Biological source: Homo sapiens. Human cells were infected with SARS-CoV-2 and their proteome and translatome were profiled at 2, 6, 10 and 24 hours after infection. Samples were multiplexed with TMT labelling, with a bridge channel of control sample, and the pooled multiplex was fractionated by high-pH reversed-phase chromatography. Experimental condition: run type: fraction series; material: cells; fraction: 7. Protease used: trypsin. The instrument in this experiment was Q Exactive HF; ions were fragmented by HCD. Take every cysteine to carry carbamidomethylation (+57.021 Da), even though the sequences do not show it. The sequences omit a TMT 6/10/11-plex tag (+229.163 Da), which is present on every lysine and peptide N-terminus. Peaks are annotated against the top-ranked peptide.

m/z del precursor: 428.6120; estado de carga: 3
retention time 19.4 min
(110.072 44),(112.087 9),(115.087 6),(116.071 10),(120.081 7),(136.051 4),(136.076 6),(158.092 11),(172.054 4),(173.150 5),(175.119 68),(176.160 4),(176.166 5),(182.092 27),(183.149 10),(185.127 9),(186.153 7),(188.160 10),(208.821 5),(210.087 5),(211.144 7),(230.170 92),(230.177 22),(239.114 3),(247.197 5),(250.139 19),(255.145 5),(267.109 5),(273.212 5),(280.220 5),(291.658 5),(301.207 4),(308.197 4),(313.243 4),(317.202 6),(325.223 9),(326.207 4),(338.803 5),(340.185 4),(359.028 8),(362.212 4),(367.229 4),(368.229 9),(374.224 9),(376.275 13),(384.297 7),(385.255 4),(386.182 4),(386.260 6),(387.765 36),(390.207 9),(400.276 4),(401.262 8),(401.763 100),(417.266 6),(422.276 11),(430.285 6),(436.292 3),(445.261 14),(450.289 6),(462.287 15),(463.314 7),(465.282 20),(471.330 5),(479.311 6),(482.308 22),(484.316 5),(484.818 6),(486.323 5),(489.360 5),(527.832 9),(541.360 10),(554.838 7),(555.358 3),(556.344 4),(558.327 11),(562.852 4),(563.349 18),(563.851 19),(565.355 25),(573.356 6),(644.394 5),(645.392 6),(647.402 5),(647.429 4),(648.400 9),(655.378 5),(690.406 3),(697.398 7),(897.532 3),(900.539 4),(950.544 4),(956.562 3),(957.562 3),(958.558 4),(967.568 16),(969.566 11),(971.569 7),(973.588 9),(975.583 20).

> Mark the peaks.
imm R-NH3 112.087 | y1-NH3 158.092 | y1 175.119 | tag ion 230.170 | int PPL 308.197 | b1 317.202 | y3-NH3 368.229 | b2 374.224 | y3 385.255 | b4++ 401.763 | a3 417.266 | b3 445.261 | b5++ 450.289 | y4-NH3 465.282 | y4 482.308 | y7++ 484.316 | int GAK 486.323 | b7++ 555.358

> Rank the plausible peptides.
{"SGAKPPLR": "99%"}

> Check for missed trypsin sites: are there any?
Missed cleavages: none.

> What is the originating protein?
ER degradation-enhancing alpha-mannosidase-like protein 3 (EDEM3, Q9BZQ6), residues 570 to 577.